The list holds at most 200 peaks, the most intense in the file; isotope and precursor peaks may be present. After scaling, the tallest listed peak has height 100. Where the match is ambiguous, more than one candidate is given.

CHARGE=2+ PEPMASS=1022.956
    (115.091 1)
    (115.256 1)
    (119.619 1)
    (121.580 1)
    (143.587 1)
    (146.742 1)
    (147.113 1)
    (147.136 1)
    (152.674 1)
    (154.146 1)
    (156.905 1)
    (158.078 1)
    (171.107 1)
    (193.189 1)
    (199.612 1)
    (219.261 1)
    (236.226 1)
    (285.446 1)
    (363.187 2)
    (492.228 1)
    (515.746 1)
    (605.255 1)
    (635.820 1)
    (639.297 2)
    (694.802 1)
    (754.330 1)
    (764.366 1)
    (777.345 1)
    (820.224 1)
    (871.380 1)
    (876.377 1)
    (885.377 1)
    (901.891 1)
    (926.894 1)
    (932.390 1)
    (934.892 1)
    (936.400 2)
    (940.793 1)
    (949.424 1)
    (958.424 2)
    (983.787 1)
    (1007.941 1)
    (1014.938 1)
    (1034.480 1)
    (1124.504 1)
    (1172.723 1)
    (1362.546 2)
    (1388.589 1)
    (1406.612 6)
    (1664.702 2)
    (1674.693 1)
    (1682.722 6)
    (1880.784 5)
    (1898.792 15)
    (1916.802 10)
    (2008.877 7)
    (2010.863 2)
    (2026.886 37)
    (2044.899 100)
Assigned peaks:
y1	147.113
y3	363.187
y4	492.228
y5	639.297
y6	754.330
y15(2+)	901.891
y16-H2O(2+)	949.424
y16(2+)	958.424
b9	1034.480
y9	1124.504
y11	1362.546
b12-H2O	1388.589
b12	1406.612
b14-H2O	1664.702
b14	1682.722
b16-H2O	1880.784
b16	1898.792
p	2044.899
Top hit: ELQAQIAELQEDFESEK and a calcium ion in place of two protons (+37.947 Da), position not fixed by the fragments
Confidence: 40%
Also possible: none found

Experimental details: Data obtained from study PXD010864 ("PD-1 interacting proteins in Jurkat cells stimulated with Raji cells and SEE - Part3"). The sample originates from Homo sapiens. Recorded for this sample: strain: Jurkat T cells with Raji B cells; material: cell lysate; extract: Strep-Tactin affinity purification of PD-1 complexes. Cleavage enzyme: trypsin. Spectra were acquired on Orbitrap Fusion Lumos. Where isotope peaks gave a fragment's charge, it was converted to its singly charged m/z.